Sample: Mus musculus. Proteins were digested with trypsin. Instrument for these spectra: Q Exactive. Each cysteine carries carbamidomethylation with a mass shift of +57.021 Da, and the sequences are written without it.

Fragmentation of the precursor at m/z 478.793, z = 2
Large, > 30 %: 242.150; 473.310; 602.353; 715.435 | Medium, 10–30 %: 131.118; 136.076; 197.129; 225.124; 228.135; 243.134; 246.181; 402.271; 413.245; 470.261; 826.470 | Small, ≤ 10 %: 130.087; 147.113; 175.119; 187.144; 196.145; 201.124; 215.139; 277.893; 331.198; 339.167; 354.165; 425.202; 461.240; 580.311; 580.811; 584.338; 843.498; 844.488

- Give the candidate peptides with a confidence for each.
  IQLEAK[Formyl]VK (90%)

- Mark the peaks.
  715.44 is y(6), 602.35 is y(5), 473.31 is y(4), 242.15 is b(2), 826.47 is y(7)-NH3, 413.25 is y(7)-H2O++, 470.26 is LEAK[Formyl] internal, 225.12 is b(2)-NH3, 228.14 is AK[Formyl] internal, 246.18 is y(2), 402.27 is y(3), 243.13 is LE internal, 843.50 is y(7), 215.14 is LE-CO internal, 584.34 is y(5)-H2O, 147.11 is y(1), 130.09 is y(1)-NH3

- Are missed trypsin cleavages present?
  It has none.

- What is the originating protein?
  Myosin-6 (Myh6, Q02566), residues 915 to 922 (other genes whose proteins hold it: 2).